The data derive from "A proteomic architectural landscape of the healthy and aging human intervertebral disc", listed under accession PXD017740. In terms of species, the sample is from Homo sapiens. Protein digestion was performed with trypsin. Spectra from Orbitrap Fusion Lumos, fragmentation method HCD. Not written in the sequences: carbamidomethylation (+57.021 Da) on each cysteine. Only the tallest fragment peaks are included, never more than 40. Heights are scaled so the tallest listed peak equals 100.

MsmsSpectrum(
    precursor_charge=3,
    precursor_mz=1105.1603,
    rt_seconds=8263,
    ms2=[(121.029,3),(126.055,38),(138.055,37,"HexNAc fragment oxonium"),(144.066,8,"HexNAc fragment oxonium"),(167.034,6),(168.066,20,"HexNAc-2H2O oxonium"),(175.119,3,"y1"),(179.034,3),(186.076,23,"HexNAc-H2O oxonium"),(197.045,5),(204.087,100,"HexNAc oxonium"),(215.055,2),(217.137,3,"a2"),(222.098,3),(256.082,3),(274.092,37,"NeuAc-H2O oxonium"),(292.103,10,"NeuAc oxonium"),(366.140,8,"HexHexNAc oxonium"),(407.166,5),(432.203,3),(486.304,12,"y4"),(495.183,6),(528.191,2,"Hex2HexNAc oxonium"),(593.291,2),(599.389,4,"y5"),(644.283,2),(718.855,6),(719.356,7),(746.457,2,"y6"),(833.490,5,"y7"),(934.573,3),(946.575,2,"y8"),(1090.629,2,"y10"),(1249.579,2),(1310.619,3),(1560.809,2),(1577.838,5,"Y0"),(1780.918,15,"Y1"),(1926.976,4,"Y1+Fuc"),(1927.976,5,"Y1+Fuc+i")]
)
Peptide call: MIEN[Glycan:HexNAc4Hex3Fuc1NeuAc1]GSLSFLPTLR [90%]
Modifications: an N-glycan of composition HexNAc4Hex3Fuc1NeuAc1 on N4 | Monoisotopic mass: 3312.4576 Da | Precursor mass error: +0.4 ppm | Bonds covered: 7 of 13 | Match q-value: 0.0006 | Organism: Homo sapiens | Measured neutral mass: 3312.459 Da